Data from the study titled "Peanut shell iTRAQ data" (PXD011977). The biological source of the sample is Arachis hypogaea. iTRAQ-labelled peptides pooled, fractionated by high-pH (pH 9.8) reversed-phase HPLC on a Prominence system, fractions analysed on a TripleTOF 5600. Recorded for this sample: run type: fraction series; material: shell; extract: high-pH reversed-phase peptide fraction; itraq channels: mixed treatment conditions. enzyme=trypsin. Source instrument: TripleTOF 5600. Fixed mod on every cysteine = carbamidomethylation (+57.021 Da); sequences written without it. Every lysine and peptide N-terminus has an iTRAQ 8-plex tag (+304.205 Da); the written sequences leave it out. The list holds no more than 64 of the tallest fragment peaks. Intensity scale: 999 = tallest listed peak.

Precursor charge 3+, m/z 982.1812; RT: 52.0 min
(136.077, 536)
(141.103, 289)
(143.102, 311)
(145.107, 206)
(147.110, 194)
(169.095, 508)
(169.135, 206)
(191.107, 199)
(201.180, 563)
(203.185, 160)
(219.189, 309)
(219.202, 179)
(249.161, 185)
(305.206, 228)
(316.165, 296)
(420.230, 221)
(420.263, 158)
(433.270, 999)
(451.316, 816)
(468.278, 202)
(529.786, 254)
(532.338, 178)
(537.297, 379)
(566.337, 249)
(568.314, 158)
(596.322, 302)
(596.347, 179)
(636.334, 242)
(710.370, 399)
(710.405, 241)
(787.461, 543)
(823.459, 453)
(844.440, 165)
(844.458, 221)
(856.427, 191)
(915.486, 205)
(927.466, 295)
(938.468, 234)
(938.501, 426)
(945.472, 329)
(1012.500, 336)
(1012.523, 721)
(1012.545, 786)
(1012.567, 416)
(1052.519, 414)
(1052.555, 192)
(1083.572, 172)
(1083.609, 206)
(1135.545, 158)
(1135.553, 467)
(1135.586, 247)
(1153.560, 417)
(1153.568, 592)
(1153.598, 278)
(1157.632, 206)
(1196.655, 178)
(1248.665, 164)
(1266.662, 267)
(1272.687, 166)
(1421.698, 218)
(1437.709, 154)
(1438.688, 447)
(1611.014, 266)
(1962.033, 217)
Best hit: QYNLDNTIDGFYIAPAFMDK
Probability: 0.99
Chemical formula: C121[13C]14H202N30[15N]2O39S | Precursor error: +9.5 ppm | Matched intensity: 48% | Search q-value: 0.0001 | Precursor neutral mass: 2943.522 Da | Residues the ladder does not order: D9-G10, F11-Y12, F17-M18
Annotated peaks: 136.08 [imm(Y)] | 141.10 [int AP-CO] | 169.10 [int AP] | 316.17 [int PAF] | 433.27 [b1] | 451.32 [y1] | 566.34 [y2] | 596.32 [b2] | 710.37 [b3] | 823.46 [b4] | 844.46 [y4] | 915.49 [y5] | 938.47 [y14-NH3++] | 938.50 [b5] | 1012.55 [y6] | 1052.52 [b6] | 1083.57 [y7] | 1135.55 [b7-H2O] | 1153.57 [b7] | 1196.66 [y8] | 1248.67 [b8-H2O] | 1266.66 [b8] | 1421.70 [b10-NH3] | 1438.69 [b10]